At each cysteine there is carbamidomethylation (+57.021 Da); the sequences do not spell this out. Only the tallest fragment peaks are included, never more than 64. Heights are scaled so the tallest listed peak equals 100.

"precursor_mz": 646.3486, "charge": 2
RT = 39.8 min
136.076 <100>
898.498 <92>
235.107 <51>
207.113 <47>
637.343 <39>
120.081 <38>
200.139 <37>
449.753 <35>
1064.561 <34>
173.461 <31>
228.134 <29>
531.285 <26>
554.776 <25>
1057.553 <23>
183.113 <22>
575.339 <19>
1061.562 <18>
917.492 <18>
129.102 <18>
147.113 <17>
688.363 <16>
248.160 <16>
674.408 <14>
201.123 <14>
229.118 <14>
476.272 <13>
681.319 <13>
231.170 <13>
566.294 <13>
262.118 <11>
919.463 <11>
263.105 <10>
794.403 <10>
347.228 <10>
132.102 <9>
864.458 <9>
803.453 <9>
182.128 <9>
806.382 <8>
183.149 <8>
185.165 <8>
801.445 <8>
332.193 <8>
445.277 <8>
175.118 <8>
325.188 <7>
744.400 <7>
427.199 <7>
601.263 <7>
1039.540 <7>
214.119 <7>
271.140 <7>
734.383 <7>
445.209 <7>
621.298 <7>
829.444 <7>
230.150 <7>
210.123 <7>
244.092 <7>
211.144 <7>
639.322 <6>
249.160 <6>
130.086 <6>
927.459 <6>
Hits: {"QVFNEVVEVTK": "99%"}
Calculated monoisotopic mass: 1290.6820 Da
Precursor mass error: +0.5 ppm
Intensity explained: 31%
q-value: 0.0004
Observed mass: 1290.683 Da
Assigned peaks:
120.08	imm F
129.10	y_1-18
130.09	y_1-17
147.11	y_1
200.14	a_2
210.12	b_2-18
228.13	b_2
230.15	y_2-18
248.16	y_2
347.23	y_3
476.27	y_4
575.34	y_5
601.26	b_5-17
637.34	precursor-18^2+
674.41	y_6
803.45	y_7
917.49	y_8
927.46	b_8-18
1064.56	y_9

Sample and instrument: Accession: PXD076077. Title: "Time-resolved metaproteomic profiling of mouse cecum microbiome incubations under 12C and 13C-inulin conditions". Proteolytic enzyme: trypsin. MS2 spectra: HCD, acquired on Orbitrap Fusion.